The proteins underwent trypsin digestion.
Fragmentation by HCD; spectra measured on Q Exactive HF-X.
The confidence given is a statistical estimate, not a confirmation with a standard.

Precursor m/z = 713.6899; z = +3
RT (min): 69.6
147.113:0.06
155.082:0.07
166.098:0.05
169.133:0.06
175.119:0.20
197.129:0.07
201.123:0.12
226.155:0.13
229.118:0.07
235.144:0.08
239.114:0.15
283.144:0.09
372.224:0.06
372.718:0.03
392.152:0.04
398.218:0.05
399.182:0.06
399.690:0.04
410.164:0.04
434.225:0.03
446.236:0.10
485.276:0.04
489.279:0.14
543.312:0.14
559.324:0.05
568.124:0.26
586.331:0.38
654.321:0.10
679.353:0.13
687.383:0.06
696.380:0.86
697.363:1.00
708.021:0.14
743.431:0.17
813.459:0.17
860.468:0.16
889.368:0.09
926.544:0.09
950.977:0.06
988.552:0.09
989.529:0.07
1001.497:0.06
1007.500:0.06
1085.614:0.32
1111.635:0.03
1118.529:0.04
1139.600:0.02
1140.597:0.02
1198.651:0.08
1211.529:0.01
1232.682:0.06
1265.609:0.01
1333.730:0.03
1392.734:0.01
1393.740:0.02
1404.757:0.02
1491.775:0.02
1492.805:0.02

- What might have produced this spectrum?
  1. HTMMFSATFPKEIQMLAR (99%)

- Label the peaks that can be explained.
  175.119  y1
860.468  y7
988.552  y8
1085.614  y9
543.312  y9++
1232.682  y10
1333.730  y11
1404.757  y12
950.977  y16++
1001.497  y17++
239.114  b2
889.368  b8-H2O
708.021  precursor-NH3+++